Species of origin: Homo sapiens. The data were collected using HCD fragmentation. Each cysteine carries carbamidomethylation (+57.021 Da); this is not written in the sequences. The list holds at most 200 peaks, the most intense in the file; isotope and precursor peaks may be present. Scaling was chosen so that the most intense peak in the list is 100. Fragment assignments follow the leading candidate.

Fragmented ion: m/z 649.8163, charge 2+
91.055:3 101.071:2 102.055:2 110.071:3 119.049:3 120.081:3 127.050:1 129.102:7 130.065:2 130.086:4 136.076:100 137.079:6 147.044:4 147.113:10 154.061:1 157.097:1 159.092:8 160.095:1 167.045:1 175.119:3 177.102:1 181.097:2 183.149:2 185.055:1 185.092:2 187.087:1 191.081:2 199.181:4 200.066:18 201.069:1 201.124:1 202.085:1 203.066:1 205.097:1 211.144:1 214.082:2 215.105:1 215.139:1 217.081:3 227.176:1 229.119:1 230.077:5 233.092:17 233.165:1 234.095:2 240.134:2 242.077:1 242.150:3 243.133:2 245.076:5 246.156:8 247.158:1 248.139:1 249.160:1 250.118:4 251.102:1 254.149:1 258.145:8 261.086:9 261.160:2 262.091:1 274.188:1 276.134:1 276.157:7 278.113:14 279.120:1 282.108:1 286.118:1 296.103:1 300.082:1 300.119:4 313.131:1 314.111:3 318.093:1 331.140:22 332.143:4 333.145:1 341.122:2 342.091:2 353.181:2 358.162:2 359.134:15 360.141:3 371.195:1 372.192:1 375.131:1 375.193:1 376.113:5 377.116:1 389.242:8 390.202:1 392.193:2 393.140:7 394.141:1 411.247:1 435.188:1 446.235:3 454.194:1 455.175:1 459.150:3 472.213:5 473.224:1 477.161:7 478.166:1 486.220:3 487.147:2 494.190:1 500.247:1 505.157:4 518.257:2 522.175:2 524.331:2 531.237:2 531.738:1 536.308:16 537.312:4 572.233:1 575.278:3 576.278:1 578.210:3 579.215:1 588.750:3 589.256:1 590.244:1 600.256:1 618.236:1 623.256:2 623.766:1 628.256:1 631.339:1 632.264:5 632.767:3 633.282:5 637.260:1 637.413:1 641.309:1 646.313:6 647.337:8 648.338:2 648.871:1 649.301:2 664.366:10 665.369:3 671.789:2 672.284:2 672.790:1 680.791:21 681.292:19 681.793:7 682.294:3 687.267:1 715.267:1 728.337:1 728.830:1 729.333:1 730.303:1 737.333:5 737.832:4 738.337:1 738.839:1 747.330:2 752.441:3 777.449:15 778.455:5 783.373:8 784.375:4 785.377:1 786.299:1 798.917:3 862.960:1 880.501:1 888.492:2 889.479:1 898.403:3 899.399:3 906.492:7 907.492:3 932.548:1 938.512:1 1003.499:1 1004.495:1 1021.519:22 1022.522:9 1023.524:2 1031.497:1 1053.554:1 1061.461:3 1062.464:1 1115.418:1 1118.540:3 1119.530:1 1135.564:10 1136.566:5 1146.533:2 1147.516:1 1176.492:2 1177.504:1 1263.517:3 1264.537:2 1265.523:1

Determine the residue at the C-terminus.
The residue is lysine (K).

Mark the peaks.
y1 +K at 147.11 | y2 +E at 276.16 | y3 +L at 389.24 | y4 +F at 536.31 | y5 +Q at 664.37 | y6 +L at 777.45 | y7 +E at 906.49 | y8 +D at 1021.52 | y9 +N at 1135.56 | b2 +YN at 278.11 | b3 +D at 393.14 | y1-H2O at 129.10 | y1-NH3 at 130.09 | y2-H2O at 258.15 | y5-NH3 at 647.34 | y8-NH3 at 1004.50 | y9-NH3 at 1118.54 | b2-NH3 at 261.09 | b3-H2O at 375.13 | b3-NH3 at 376.11 | b4-NH3 at 505.16 | b5-NH3 at 618.24 | a2 at 250.12 | precursor-NH3^2 at 641.31 | EL-CO internal at 215.14 | DE-CO internal at 217.08 | ND internal at 230.08 | FL-CO internal at 233.17 | LQ internal at 242.15 | EL internal at 243.13 | DE internal at 245.08 | QF-CO internal at 248.14 | FL internal at 261.16 | QF internal at 276.13 | ELQ-H2O internal at 353.18 | DEL internal at 358.16 | ELQ internal at 371.20 | FLE-H2O internal at 372.19 | FLE internal at 390.20 | DELQ internal at 486.22 | ELQF internal at 518.26 | immonium Q at 101.07 | immonium E at 102.06 | immonium F at 120.08 | immonium Y at 136.08 | immonium Y isotope at 137.08 | b2-NH3 isotope at 262.09 | b2 isotope at 279.12 | b3-NH3 isotope at 377.12 | b3 isotope at 394.14 | y4 isotope at 537.31 | y5-NH3 isotope at 648.34 | y5 isotope at 665.37 | y6 isotope at 778.46 | y7 isotope at 907.49 | y8 isotope at 1022.52 | y8 2nd isotope at 1023.52 | y9 isotope at 1136.57

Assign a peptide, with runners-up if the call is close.
YNDELQFLEK - 99%